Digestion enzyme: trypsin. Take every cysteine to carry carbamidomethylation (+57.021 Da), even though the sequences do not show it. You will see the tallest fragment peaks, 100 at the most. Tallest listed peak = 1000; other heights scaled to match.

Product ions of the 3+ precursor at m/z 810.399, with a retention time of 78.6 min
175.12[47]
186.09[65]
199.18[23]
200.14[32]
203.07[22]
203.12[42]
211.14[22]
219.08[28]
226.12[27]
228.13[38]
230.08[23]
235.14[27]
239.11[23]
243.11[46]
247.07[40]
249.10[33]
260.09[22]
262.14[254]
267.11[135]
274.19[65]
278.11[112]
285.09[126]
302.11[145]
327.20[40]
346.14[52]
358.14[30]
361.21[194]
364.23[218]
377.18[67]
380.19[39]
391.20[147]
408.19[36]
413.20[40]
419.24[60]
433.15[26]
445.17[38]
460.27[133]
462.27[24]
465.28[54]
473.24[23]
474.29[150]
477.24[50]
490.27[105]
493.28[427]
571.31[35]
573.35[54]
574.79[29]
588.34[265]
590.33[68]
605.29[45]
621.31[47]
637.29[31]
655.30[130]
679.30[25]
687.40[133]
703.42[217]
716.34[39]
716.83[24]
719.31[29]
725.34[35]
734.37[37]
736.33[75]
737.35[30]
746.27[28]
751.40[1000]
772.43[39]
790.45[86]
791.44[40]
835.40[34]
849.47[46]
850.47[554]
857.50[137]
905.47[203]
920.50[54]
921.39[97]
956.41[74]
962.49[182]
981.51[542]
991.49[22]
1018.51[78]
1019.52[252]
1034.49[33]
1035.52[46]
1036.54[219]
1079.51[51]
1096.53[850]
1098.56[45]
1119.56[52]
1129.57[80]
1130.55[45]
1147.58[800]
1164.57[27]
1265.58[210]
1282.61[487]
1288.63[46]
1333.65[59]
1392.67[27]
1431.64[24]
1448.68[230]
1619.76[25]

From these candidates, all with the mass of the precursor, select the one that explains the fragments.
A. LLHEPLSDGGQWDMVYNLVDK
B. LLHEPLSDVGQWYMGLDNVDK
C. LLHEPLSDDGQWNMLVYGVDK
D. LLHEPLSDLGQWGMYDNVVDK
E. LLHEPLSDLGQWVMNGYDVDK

Which one? A, LLHEPLSDGGQWDMVYNLVDK.

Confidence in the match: 99%
Peaks accounted for: int(GQ) 186.09, a2 199.18, int(NL-CO) 200.14, int(SD) 203.07, int(PL) 211.14, int(DM-CO) 219.08, int(NL) 228.13, int(DGG) 230.08, int(HE-CO) 239.11, int(GGQ) 243.11, int(DM) 247.07, int(HE-H2O) 249.10, int(SDG) 260.09, y2 262.14, int(HE) 267.11, int(YN) 278.11, int(WD) 302.11, int(NLV) 327.20, int(DMV) 346.14, int(DGGQ) 358.14, y3 361.21, b3 364.23, int(VYN) 377.18, int(LHE) 380.19, int(YNL) 391.20, int(PLSD) 413.20, int(WDM) 433.15, a4 465.28, y4 474.29, int(LHEP) 477.24, int(VYNL) 490.27, b4 493.28, y5-NH3 571.31, y5 588.34, b5 590.33, b6 703.42, b13-NH3++ 716.34, y12-H2O++ 725.34, y6-NH3 734.37, y6 751.40, b7 790.45, y7 850.47, b8 905.47, b9 962.49, y8 981.51, b10 1019.52, y9-NH3 1079.51, y9 1096.53, b11-H2O 1129.57, b11-NH3 1130.55, b11 1147.58, y10-NH3 1265.58, y10 1282.61, b12 1333.65, y11-H2O 1392.67, b13-NH3 1431.64, b13 1448.68